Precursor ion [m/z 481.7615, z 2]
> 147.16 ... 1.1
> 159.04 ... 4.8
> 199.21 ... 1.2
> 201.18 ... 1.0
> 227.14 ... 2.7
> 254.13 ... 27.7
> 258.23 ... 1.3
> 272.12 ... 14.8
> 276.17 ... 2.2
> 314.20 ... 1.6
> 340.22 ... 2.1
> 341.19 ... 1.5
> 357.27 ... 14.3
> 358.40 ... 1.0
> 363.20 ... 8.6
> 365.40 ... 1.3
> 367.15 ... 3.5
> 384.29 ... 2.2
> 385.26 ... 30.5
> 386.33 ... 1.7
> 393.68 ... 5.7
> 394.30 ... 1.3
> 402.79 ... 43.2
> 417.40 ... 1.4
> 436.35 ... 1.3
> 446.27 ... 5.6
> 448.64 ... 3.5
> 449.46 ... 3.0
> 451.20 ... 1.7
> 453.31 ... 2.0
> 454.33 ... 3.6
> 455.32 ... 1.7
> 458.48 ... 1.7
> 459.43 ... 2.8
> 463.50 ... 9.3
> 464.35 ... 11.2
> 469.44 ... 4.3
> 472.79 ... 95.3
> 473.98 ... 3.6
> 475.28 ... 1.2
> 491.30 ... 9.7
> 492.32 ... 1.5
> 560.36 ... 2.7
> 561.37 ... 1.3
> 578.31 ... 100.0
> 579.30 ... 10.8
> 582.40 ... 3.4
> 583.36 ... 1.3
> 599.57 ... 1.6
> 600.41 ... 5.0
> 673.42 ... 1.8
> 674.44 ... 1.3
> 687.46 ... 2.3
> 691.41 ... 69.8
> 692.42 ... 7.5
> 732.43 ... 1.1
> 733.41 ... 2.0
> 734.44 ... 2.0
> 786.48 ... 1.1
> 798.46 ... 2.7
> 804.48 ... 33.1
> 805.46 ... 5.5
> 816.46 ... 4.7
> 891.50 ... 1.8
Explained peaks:
159.04  b2
254.13  b3-H2O
272.12  b3
276.17  y2
357.27  a4
363.20  y3
385.26  b4
386.33  b4 13C
402.79  y7²⁺
446.27  y8²⁺
454.33  b5-H2O
472.79  precursor-H2O²⁺
491.30  y4
492.32  y4 13C
560.36  y5-H2O
578.31  y5
579.30  y5 13C
582.40  b6-H2O
600.41  b6
687.46  b7
691.41  y6
692.42  y6 13C
798.46  b8-H2O
804.48  y7
805.46  y7 13C
816.46  b8
Matches:
1. ASLLSQSEK (high, 99%)
Mods: none | Calculated mass: 961.5080 Da | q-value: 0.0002 | From protein: Beta sliding clamp (dnaN, Q18C88) | Residues: 268-276 | Stretches of unproven order: none

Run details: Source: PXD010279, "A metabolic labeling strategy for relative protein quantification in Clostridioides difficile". The material is from Clostridioides difficile 630. The sample: strain: 630Δerm; material: cells; extract: cytosolic protein fraction; medium: brain heart infusion (BHI) complex medium; time: late exponential phase; internal standard: 15N-labelled cells grown on 15N-CDCM. Cleavage enzyme: trypsin. Setup: LTQ Orbitrap Velos, CID. Low-resolution MS/MS; allow 0.5 m/z on fragment masses.